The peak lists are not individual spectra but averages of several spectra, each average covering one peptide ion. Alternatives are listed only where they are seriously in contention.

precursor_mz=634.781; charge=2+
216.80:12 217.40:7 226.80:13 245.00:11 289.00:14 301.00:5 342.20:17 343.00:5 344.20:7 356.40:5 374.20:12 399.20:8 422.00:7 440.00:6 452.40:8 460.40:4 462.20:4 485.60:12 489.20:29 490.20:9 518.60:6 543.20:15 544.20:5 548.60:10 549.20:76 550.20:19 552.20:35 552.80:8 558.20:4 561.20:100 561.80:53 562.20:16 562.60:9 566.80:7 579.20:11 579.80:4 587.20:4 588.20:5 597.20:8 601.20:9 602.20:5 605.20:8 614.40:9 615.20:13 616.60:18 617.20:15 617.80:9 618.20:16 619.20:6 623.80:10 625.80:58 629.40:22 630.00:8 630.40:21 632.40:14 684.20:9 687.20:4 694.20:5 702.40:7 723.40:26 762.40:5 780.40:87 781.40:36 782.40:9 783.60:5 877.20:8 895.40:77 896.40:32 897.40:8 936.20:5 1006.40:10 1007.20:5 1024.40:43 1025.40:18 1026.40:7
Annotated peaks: 561.20: y11^2 | 780.40: y8 | 895.40: y9 | 549.20: y5 | 625.80: p-H2O^2 | 1024.40: y10 | 781.40: y8 iso1 | 896.40: y9 iso1 | 489.20: b4 | 723.40: y7 | 550.20: y5 iso1 | 1025.40: y10 iso1 | 615.20: b6-H2O | 374.20: b3 | 245.00: b2 | 1006.40: y10-H2O | 490.20: b4 iso1 | 702.40: b7-H2O | 762.40: y8-H2O
Sequences that fit:
1. FPEDGSSPYGGR (prob. 99%)
PTMs: none
Calculated mass: 1267.5469 Da
Matched intensity: 54%
Residues whose order the peaks leave open: P8-R12

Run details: The sample material stems from Danio rerio. Fragmentation by CID. Fragment m/z values are accurate only to about 0.5.